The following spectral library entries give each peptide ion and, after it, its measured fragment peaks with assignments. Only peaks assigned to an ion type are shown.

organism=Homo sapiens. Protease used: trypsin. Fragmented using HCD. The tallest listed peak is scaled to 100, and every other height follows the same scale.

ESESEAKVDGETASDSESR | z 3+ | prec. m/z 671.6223
102.055 76 a1
145.097 22 int. TA-CO
159.076 9 int. AS
173.092 9 int. TA
175.119 24 y1
189.087 28 a2
199.071 49 b2-H2O
217.083 39 b2
262.151 29 y2
328.114 18 b3-H2O
478.227 52 y4
593.255 37 y5
680.284 100 y6
726.328 9 y14^2+
751.320 42 y7
834.372 9 y16^2+
842.377 9 b8-H2O
852.364 27 y8
1038.424 8 y10
1153.443 24 y11
1252.531 10 y12
How sure: very high

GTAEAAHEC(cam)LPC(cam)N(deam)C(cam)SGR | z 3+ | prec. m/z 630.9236
131.082 11 a2
159.077 7 b2
212.103 8 b3-H2O
373.115 6 int. PC(cam)N(deam)
426.160 66 y7^2+
479.205 8 y4
594.226 8 y5
754.260 21 y6
766.805 9 y13^2+
767.305 10 y13^2+ isotope
831.322 8 y14^2+
851.314 100 y7
866.844 25 y15^2+
867.345 34 y15^2+ isotope
927.361 12 b9
1012.451 8 a10
1040.441 12 b10
1124.419 6 y9
How sure: very high

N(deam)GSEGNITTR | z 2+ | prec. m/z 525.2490
102.055 13 immonium E
145.061 14 a2
173.056 21 b2
175.119 17 y1
189.087 10 int. SE-CO
199.072 8 int. SE-H2O
217.082 12 int. SE
232.093 8 a3
242.077 15 b3-H2O
260.088 14 b3
276.167 13 y2
371.120 11 b4-H2O
377.214 45 y3
490.299 21 y4
604.342 17 y5
661.363 100 y6
772.397 7 y7-H2O
790.406 32 y7
877.439 12 y8
934.457 8 y9
How sure: very high

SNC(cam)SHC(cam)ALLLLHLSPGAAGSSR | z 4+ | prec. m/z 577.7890
110.071 66 immonium H
133.043 10 immonium C(cam)
175.119 8 y1
201.123 8 int. LS
202.082 14 b2
230.119 8 y5-H2O^2+
251.149 15 int. LH
349.183 18 y3
351.679 9 y8^2+
364.232 8 int. LLH
406.203 100 y4
477.241 50 y5
548.278 11 y6
605.296 19 y7
702.350 33 y8
703.834 20 b12^2+
760.375 16 b13^2+
789.381 27 y9
803.893 30 b14^2+
817.266 11 b7
872.421 10 b16-NH3^2+
880.930 35 b16^2+
902.463 20 y10
916.448 14 b17^2+
930.351 13 b8
1043.435 11 b9
1156.516 8 b10
1269.605 12 b11
How sure: very high